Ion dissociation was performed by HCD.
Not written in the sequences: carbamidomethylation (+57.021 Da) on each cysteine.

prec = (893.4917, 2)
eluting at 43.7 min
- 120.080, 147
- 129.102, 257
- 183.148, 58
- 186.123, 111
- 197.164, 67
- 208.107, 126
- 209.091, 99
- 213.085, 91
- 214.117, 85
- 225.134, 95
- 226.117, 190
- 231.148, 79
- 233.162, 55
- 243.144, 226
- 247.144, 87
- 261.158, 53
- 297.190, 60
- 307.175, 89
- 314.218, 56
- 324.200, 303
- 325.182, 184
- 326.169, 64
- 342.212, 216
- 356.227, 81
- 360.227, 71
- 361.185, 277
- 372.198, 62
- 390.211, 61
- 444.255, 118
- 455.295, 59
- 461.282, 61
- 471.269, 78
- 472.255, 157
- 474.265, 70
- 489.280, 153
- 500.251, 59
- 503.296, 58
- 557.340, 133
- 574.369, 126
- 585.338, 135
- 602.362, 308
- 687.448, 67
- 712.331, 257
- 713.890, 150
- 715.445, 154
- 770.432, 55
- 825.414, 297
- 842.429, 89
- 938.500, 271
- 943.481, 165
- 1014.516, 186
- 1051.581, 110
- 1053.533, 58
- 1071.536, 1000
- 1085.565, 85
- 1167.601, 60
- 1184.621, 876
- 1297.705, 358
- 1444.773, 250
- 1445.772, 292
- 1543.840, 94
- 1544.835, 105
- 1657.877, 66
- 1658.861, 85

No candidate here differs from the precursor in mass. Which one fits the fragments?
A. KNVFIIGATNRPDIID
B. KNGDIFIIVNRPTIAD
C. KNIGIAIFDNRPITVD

The answer is A. Totals of matched b and y ions: 16 for A, 3 for B and 4 for C.

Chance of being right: 99%
Peak assignments: y7 (842.429) | y8 +T (943.481) | y9 +A (1014.516) | y10 +G (1071.536) | y11 +I (1184.621) | y12 +I (1297.705) | y13 +F (1444.773) | y14 +V (1543.840) | y15 +N (1657.877) | b2 +KN (243.144) | b3 +V (342.212) | b4 +F (489.280) | b5 +I (602.362) | b6 +I (715.445) | b13(2+) (713.890) | b14(2+) +I (770.432) | y7-NH3 (825.414) | y10-H2O (1053.533) | y11-NH3 (1167.601) | b2-H2O (225.134) | b2-NH3 (226.117) | b3-H2O (324.200) | b3-NH3 (325.182) | b4-H2O (471.269) | b4-NH3 (472.255) | b5-NH3 (585.338) | a3 (314.218) | a4 (461.282) | a5 (574.369) | a6 (687.448) | internal NV-CO (186.123) | internal PD (213.085) | internal NV (214.117) | internal FI-CO (233.162) | internal VF (247.144) | internal FI (261.158) | internal PDI (326.169) | internal VFI (360.227) | internal NVF (361.185) | internal TNR (372.198) | internal NVFI (474.265) | Imm-F (120.080) | y13 iso1 (1445.772) | y14 iso1 (1544.835)